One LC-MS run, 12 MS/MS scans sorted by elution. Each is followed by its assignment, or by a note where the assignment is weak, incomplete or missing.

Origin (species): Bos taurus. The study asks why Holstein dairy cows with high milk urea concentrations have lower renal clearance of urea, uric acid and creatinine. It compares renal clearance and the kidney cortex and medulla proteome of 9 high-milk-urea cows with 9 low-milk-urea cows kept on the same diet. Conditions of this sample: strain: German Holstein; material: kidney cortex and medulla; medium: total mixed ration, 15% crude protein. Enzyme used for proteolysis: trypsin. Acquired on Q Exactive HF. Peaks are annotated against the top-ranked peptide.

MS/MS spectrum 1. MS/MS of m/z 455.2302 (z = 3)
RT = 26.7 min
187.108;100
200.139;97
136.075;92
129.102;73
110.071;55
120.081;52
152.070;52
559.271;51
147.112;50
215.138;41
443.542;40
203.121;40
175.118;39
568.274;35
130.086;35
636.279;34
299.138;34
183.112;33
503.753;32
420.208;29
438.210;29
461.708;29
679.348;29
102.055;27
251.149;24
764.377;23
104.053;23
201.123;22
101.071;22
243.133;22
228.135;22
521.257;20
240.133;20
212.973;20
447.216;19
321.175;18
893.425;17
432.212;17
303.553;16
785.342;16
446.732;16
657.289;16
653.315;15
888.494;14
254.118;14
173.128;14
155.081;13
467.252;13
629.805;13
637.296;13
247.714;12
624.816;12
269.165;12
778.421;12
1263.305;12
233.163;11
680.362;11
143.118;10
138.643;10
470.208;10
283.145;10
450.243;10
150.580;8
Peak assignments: 147.112: y1 +K | 321.175: y3 +SS | 521.257: y5 +AE | 636.279: y6 +D | 764.377: y7 +K | 893.425: y8 +E | 447.216: y8^2+ | 503.753: y9^2+ +I | 568.274: y10^2+ +E | 624.816: y11^2+ +L | 228.135: b2 +NL | 129.102: y1-H2O | 130.086: y1-NH3 | 432.212: y4-H2O | 438.210: y8-H2O^2+ | 559.271: y10-H2O^2+ | 200.139: a2 | 102.055: imm(E)
Leading candidate: NLEIEKDAESSK selected as M+1
Confidence: confident, 99%
Other candidates: none

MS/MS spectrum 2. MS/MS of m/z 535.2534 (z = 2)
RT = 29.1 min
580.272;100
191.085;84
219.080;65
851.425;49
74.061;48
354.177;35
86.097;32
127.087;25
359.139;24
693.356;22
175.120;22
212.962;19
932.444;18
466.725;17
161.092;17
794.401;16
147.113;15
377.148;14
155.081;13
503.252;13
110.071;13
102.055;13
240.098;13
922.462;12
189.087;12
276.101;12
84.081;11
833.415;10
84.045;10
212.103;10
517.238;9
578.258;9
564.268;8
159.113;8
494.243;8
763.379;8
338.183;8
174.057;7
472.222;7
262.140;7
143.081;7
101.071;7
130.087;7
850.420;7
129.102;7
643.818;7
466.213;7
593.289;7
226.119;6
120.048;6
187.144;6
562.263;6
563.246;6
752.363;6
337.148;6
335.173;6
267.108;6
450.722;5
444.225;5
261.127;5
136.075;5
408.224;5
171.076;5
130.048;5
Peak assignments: 175.120: y1 +R | 338.183: y2 +Y | 580.272: y4 +P[+15.9949]E | 693.356: y5 +L | 794.401: y6 +T | 851.425: y7 +G | 922.462: y8 +A | 219.080: b2 +M[+15.9949]A | 276.101: b3 +G | 377.148: b4 +T | 562.263: y4-H2O | 563.246: y4-NH3 | 833.415: y7-H2O | 155.081: b2-CH4SO | 212.103: b3-CH4SO | 359.139: b4-H2O | 472.222: b5-H2O | 120.048: a1 | 191.085: a2 | 503.252: prec-CH4SO^2+ | 74.061: imm(T) | 84.045: imm(E-H2O) | 86.097: imm(L/I) | 102.055: imm(E) | 136.075: imm(Y)
Leading candidate: M[+15.9949]AGTLP[+15.9949]EYR
Confidence: leaning, 65%
Other candidates: none

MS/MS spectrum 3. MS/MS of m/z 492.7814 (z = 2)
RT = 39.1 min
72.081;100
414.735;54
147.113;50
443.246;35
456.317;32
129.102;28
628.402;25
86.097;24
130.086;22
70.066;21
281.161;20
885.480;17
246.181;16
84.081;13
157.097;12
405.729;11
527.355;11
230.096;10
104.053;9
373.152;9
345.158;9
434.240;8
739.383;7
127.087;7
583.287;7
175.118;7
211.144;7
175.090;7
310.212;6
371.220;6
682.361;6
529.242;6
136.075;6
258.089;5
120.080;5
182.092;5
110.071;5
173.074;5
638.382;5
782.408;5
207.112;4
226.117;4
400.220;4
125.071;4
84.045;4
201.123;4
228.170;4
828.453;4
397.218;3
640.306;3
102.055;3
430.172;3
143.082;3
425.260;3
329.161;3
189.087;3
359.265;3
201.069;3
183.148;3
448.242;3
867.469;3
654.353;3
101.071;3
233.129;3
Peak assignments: 147.113: y1 +K | 246.181: y2 +V | 359.265: y3 +L | 456.317: y4 +P | 527.355: y5 +A | 628.402: y6 +T | 414.735: y8^2+ +S[-18.0106]M | 885.480: y9 +G | 443.246: y9^2+ | 157.097: b2 +VG | 226.117: b3 +S[-18.0106] | 529.242: b6 +MTA | 739.383: b8 +PL | 130.086: y1-NH3 | 228.170: y2-H2O | 371.220: y7-H2O^2+ | 405.729: y8-H2O^2+ | 867.469: y9-H2O | 434.240: y9-H2O^2+ | 129.102: a2 | 173.074: internal-S[-18.0106]M-CO | 183.148: internal-PL-CO | 201.069: internal-S[-18.0106]M | 211.144: internal-PL | 258.089: internal-GS[-18.0106]M | 310.212: internal-PLV | 373.152: internal-S[-18.0106]MTA | 70.066: imm(P) | 72.081: imm(V) | 84.081: imm(K-NH3) | 86.097: imm(L/I) | 104.053: imm(M)
Leading candidate: VGS[-18.0106]MTAPLVK
Confidence: doubtful, 35%
Other candidates: none

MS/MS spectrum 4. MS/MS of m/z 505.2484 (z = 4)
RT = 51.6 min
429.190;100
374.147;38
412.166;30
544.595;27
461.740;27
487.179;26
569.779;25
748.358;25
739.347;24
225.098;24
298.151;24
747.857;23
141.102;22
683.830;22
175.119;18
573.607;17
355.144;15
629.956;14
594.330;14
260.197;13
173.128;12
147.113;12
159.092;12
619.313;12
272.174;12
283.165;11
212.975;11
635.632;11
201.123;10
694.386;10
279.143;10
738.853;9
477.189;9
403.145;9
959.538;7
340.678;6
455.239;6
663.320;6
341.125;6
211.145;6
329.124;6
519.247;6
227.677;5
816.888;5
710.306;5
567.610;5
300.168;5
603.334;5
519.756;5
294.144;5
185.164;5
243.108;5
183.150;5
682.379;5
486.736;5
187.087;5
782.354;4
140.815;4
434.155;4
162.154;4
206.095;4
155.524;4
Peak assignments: nothing assigned
Leading candidate: unassigned

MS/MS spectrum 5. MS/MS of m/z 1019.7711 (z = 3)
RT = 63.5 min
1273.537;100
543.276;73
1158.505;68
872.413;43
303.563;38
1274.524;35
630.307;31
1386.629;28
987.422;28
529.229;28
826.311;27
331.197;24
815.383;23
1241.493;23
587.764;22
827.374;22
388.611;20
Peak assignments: 331.197: y3 +SPK | 543.276: y5 +PD | 630.307: y6 +S | 815.383: y9 +GGA | 872.413: y10 +G | 987.422: y11 +N[+0.9840] | 1158.505: y14 +GGG | 1273.537: y15 +D | 1386.629: y16 +L | 826.311: b8-NH3 | 1241.493: b11-NH3
Leading candidate: QPGTSENENWDLNDALDGGGN[+0.9840]GGGASPDSPK
Confidence: fairly confident, 90%
Other candidates: none

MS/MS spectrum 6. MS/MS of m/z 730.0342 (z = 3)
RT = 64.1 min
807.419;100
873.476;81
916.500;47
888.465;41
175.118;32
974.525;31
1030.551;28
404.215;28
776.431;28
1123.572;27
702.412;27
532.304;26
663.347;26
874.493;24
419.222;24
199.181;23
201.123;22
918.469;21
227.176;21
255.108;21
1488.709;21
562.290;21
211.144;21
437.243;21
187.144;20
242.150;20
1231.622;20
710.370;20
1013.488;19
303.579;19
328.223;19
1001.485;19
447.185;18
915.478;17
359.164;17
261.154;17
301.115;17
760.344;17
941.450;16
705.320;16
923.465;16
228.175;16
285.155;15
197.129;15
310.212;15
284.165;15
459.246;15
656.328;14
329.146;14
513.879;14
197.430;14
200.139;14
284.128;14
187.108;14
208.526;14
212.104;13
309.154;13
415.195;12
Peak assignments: 261.154: y2 +NK | 419.222: y4 +SA | 532.304: y5 +L | 663.347: y6 +M | 776.431: y7 +L | 873.476: y8 +P | 437.243: y8^2+ | 974.525: y9 +T | 255.108: b3-H2O
Leading candidate: GQSVNTIDVN[+0.9840]GQTPLMLSANK
Confidence: leaning, 70%
Other candidates: GQSVN[+0.9840]TIDVNGQTPLMLSANK, doubtful, 15%

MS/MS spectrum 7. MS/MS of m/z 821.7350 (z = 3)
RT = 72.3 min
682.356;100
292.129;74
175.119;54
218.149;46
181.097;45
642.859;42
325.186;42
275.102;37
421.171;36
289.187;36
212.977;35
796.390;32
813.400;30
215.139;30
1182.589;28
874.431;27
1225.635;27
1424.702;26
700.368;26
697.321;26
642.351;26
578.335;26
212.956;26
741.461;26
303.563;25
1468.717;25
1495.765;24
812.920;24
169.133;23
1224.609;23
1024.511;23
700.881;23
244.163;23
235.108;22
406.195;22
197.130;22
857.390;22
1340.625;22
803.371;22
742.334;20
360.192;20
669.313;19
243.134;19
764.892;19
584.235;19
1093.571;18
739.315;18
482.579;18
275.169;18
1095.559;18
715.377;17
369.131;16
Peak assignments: 275.169: y2 +QK | 682.356: y5 +PFY | 796.390: y6 +N | 1024.511: y8 +DL | 1095.559: y9 +A | 1182.589: y10 +S | 292.129: b2 +YQ | 421.171: b3 +E | 584.235: b4 +Y | 697.321: b5 +I | 874.431: y16-H2O^2+ | 275.102: b2-NH3 | 325.186: internal-PVQ | 406.195: internal-EYI
Leading candidate: YQEYIPVQTGTSADLNPFYQK selected as M+1
Confidence: confident, 98%
Other candidates: none

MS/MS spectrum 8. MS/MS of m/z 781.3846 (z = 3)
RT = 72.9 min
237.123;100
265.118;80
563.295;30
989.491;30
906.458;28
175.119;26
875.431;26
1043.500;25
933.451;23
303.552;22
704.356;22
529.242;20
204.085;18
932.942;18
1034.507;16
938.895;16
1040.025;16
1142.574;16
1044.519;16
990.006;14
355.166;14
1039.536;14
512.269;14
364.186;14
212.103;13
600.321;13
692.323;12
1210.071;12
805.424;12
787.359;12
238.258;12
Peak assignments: 175.119: y1 +R | 563.295: y5 | 692.323: y6 +E | 805.424: y7 +L | 906.458: y8 +T | 1142.574: y10 +VH | 875.431: y16^2+ | 932.942: y17^2+ +D | 989.491: y18^2+ +L | 265.118: b2 +TY | 364.186: b3 +V | 237.123: a2 | 933.451: y17^2+ isotope
Leading candidate: TYVLDTNTGSFVHTLEGPSFR selected as M+1
Confidence: confident, 99%
Other candidates: none

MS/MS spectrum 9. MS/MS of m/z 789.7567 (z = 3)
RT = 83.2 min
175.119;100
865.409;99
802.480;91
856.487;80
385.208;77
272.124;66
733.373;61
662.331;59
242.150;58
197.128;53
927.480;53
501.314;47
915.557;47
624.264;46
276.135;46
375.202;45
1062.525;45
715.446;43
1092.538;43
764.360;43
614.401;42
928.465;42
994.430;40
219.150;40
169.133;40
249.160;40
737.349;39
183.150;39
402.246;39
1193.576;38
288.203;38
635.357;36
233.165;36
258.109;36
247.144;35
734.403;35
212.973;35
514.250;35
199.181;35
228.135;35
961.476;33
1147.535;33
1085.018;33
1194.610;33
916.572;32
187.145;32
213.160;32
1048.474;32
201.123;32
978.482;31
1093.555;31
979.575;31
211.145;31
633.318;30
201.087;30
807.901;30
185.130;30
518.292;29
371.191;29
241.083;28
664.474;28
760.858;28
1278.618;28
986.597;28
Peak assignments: 175.119: y1 +R | 288.203: y2 +I | 518.292: y4 +TE | 633.318: y5 +D | 764.360: y6 +M | 865.409: y7 +T | 978.482: y8 +L | 1092.538: y9 +N | 1193.576: y10 +T | 961.476: y8-NH3 | 249.160: a2
Leading candidate: YLQPLLAVQFTNLTMDTEIR selected as M+1
Confidence: fairly confident, 90%
Other candidates: none

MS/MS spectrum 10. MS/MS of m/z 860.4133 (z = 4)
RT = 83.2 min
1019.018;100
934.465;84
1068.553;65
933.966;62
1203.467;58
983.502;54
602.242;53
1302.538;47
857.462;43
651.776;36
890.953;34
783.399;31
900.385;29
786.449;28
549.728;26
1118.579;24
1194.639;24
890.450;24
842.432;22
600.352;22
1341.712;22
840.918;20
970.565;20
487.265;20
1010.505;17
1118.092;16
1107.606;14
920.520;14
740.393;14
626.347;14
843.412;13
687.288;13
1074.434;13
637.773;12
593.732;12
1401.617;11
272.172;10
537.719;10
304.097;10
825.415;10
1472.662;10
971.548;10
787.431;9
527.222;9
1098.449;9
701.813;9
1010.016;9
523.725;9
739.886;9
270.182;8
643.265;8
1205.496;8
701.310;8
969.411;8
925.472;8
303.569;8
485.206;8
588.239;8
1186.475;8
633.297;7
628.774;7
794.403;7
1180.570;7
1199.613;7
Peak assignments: 272.172: y2 +PR | 487.265: y4 +NT | 600.352: y5 +I | 857.462: y7 +AW | 1107.606: y9 +HL | 1194.639: y10 +S | 1341.712: y11 +F | 739.886: y12^2+ +H | 783.399: y13^2+ +S | 840.918: y14^2+ +D | 890.450: y15^2+ +V | 933.966: y16^2+ +S | 983.502: y17^2+ +V | 1019.018: y18^2+ +A | 1068.553: y19^2+ +V | 1118.092: y20^2+ +V | 900.385: b8 | 1074.434: b9 +C[+71.0371] | 537.719: b9^2+ | 1203.467: b10 +E | 602.242: b10^2+ | 1302.538: b11 +V | 651.776: b11^2+ | 1401.617: b12 +V | 701.310: b12^2+ | 1472.662: b13 +A | 1010.016: y18-H2O^2+ | 1010.505: y18-NH3^2+ | 593.732: b10-NH3^2+ | 643.265: b11-NH3^2+ | 270.182: internal-VVA | 304.097: internal-C[+71.0371]E | 701.813: b12^2+ isotope | 740.393: y12^2+ isotope | 890.953: y15^2+ isotope | 934.465: y16^2+ isotope
Leading candidate: ASEFHDVNC[+71.0371]EVVAVSVDSHFSHLAWINTPR selected as M+1
Confidence: confident, 99%
Other candidates: none

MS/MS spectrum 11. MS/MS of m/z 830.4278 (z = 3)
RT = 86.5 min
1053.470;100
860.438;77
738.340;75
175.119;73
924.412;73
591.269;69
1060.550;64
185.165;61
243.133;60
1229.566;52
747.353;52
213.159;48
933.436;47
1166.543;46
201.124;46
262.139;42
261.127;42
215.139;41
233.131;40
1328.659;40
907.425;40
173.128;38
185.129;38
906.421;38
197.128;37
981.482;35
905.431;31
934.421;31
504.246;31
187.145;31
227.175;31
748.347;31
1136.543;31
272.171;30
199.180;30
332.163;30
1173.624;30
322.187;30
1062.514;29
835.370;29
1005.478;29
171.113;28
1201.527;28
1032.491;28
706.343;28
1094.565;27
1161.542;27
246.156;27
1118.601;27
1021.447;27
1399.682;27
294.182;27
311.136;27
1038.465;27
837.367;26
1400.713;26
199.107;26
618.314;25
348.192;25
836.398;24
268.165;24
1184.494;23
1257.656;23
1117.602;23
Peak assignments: 262.139: y2 +DK | 618.314: y5 +ENI | 747.353: y6 +E | 860.438: y7 +I | 1060.550: y9 +SL | 1173.624: y10 +L | 185.129: b2 +AL | 348.192: b3 +Y | 1038.465: b8 | 1201.527: b9 +Y | 1021.447: b8-NH3 | 1184.494: b9-NH3
Leading candidate: ALYFWNNEYILSLIEENIDK selected as M+2
Confidence: fairly confident, 90%
Other candidates: none

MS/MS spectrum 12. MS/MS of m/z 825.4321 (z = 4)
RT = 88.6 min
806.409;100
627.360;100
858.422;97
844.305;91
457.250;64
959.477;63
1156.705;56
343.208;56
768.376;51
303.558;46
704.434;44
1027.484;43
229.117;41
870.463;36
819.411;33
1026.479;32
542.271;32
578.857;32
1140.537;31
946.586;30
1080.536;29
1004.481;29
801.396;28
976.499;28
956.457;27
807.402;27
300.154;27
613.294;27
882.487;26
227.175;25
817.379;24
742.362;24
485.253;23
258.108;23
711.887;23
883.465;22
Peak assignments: 343.208: y3 +PAR | 457.250: y4 +N | 627.360: y6 +GI | 801.396: y7 +C[+71.0371] | 858.422: y8 +G | 959.477: y9 +T | 229.117: b2 +DL | 768.376: b9 | 300.154: internal-AID
Leading candidate: DLGGSGPLAIGFSVALGHLLAIDYTGC[+71.0371]GINPAR selected as M+2
Confidence: fairly confident, 90%
Other candidates: none